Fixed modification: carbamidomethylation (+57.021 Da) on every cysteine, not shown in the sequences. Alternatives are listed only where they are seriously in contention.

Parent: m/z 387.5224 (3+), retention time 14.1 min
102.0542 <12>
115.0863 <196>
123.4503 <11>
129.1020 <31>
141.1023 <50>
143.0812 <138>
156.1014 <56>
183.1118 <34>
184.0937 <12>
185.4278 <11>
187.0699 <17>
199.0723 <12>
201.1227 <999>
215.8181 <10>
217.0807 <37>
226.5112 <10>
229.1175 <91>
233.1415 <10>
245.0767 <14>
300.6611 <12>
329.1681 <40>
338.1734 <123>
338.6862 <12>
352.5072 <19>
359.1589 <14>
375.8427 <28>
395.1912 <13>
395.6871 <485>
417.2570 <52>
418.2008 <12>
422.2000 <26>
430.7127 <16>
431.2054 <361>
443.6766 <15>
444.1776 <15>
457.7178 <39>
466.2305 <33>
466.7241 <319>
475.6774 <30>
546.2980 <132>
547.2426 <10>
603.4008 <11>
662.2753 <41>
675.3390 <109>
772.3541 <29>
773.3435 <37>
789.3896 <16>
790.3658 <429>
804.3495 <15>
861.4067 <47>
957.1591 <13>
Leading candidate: DIAAN(+0.98)EENRK
Posterior probability: 0.99
Modified residues: deamidation on N5; Monoisotopic mass: 1159.5469 Da; Bond coverage: 6 of 9; Protein match: Adapter SH3BGRL (SH3BGRL, O75368); Location: 38-47; Taxon: Homo sapiens; Observed mass: 1159.545 Da
Assignments:
102.0542,Imm-E
115.0863,internal-AA-CO
129.1020,y1-H2O
143.0812,internal-AA
187.0699,internal-AN(+0.98)
201.1227,a2
217.0807,internal-N(+0.98)E-CO
229.1175,b2
245.0767,internal-N(+0.98)E
329.1681,y5-H2O^2+
338.1734,y5^2+
395.6871,y6^2+
417.2570,y3
422.2000,y7-H2O^2+
431.2054,y7^2+
457.7178,y8-H2O^2+
466.7241,y8^2+
546.2980,y4
675.3390,y5
772.3541,y6-H2O
773.3435,y6-NH3
790.3658,y6
861.4067,y7

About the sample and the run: The material is from Homo sapiens. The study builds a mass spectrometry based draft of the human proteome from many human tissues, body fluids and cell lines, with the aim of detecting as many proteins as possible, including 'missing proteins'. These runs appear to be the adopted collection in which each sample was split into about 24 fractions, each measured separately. Protease for the digest: trypsin. Tandem mass spectra were obtained by HCD.